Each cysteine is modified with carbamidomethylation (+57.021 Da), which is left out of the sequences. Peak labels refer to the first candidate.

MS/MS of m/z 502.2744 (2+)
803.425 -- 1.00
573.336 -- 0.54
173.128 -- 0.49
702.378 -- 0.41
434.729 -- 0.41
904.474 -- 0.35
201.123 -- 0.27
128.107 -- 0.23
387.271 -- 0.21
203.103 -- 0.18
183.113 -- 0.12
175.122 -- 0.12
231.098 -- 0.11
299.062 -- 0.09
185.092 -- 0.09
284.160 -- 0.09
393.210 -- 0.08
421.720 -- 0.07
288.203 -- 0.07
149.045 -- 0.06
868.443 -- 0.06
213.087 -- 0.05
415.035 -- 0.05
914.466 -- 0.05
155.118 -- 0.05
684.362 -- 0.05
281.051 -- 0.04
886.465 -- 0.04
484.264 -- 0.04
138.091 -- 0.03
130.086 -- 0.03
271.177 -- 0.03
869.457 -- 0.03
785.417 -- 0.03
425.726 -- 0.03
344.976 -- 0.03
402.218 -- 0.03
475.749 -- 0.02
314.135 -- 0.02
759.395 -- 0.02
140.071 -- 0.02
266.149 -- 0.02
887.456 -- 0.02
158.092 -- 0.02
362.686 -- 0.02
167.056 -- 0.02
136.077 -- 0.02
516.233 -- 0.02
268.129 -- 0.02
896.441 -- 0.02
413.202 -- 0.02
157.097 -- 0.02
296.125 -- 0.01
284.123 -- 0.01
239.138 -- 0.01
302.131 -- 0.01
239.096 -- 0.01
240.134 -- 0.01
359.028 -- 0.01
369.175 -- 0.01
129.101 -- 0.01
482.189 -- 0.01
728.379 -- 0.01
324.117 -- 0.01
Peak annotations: 175.12 y1; 288.20 y2; 387.27 y3; 573.34 y5; 702.38 y6; 803.43 y7; 402.22 y7^2+; 904.47 y8; 201.12 b2; 158.09 y1-NH3; 271.18 y2-NH3; 684.36 y6-H2O; 785.42 y7-H2O; 393.21 y7-H2O^2+; 886.47 y8-H2O; 183.11 b2-H2O; 284.16 b3-H2O; 413.20 b4-H2O; 173.13 a2; 185.09 int(TT-H2O); 203.10 int(TT); 213.09 int(TE-H2O); 231.10 int(TE)
Best candidate: VTTEADVLR
Match confidence: 99%
Mods: none
Formula: C42H74N12O16
Backbone bonds with an ion: 7 of 8
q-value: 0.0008
Measured neutral mass: 1002.534 Da
Residues whose order the peaks leave open: A5-D6

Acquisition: The sample under study is from Dicentrarchus labrax. Conditions of this sample: material: blood serum. Digestion was done with trypsin. The peptides were measured on Orbitrap Exploris 480.